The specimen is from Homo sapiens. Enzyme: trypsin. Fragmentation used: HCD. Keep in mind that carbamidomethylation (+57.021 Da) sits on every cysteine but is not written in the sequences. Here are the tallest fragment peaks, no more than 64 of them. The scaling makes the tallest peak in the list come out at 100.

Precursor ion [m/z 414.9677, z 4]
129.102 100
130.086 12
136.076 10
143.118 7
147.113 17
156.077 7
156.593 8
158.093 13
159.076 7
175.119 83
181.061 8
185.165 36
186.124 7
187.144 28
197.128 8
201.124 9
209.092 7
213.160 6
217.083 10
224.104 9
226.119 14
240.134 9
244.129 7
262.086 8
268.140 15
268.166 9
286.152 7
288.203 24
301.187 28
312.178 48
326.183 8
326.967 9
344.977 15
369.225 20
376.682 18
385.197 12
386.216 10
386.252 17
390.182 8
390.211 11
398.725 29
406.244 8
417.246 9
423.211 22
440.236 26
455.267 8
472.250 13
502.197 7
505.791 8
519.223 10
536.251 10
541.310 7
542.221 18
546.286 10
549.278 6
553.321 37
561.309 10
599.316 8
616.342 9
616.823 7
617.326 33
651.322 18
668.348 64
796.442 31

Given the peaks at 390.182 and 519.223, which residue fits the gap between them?
Spacing 129.041 -> glutamate (E), residue mass 129.043.

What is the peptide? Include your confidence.
KNM(+15.99)EQTIKDLQHR
Chance of being right: 99%

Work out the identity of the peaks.
m/z 156.593: y2++
m/z 158.093: y1-NH3
m/z 175.119: y1
m/z 226.119: b2-NH3
m/z 244.129: internal-KD
m/z 262.086: internal-NM(+15.99)
m/z 312.178: y2
m/z 326.183: b3-CH4SO
m/z 390.182: b3
m/z 390.211: y6-NH3++
m/z 398.725: y6++
m/z 423.211: y3-NH3
m/z 440.236: y3
m/z 455.267: y7++
m/z 502.197: b4-NH3
m/z 505.791: y8++
m/z 519.223: b4
m/z 553.321: y4
m/z 561.309: y9-NH3++
m/z 651.322: y5-NH3
m/z 668.348: y5
m/z 796.442: y6

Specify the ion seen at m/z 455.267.
The peak at m/z 455.267 is y7++: the last 7 residues (IKDLQHR), charge 2+.

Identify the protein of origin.
Myosin-6 (MYH6, P13533), residues 1786 to 1798; number of other genes with the same peptide: 1.

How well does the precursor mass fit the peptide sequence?
With a calculated m/z of 414.9676, the error comes to +0.2 ppm.

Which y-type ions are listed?
y1, y2, y3, y4, y5, y6, y7 and y8.